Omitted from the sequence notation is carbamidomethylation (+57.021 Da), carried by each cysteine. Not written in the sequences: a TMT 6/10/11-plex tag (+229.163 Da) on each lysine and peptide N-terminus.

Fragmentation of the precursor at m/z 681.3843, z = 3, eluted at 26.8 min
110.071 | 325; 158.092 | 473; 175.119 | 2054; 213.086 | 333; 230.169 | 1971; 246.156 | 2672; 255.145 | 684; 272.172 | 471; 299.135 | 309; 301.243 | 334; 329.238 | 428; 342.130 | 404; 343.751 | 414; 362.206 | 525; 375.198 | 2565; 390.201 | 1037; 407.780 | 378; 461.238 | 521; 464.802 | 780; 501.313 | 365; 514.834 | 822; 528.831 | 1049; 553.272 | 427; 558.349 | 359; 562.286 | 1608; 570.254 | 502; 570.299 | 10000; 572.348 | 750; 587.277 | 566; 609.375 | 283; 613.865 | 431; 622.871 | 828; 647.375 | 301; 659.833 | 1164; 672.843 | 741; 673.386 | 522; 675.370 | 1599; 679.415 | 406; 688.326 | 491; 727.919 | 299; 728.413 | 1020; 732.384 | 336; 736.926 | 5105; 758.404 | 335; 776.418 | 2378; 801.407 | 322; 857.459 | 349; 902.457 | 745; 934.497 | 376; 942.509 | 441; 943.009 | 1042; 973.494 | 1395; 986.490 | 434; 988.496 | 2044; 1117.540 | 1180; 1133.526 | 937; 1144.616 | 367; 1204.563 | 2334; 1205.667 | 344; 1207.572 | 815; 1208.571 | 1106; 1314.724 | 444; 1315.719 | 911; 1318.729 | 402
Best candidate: VKQNQSTLDPNSPR (high, 99%)
Mods: only the fixed ones; Elemental formula: C81[13C]8H150N24[15N]2O28; Intensity explained: 45%; Cleavages seen: 11 of 13; Observed mass: 2041.131 Da; Order not fixed by the main ion series: P10-S12
Annotated peaks:
175.119: y1
272.172: y2
570.299: y5
986.490: y9
857.459: y13^2
329.238: b1
343.751: b2^2
407.780: b3^2
464.802: b4^2
528.831: b5^2
572.348: b6^2
622.871: b7^2
679.415: b8^2
736.926: b9^2
158.092: y1-NH3
255.145: y2-NH3
553.272: y5-NH3
613.865: b7-H2O^2
727.919: b9-H2O^2
728.413: b9-NH3^2
301.243: a1
213.086: int. DP
299.135: int. PNS
230.169: whole tag
Probably co-isolated: CATITPDEAR [z=2] - y2 246.156, y3 375.198, b2 461.238, b3 562.286, y5 587.277, b4 675.370, y6 688.326, b5 776.418, y7 801.407, y8 902.457, y9 973.494, b7 988.496, b8 1117.540

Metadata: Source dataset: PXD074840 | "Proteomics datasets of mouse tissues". The sample under study is from Mus musculus. The sample: strain: C57BL/6N; sex: male and female mixed in TMT set. Proteins were cut into peptides with trypsin. MS instrument: Orbitrap Exploris 240 | fragmentation: HCD.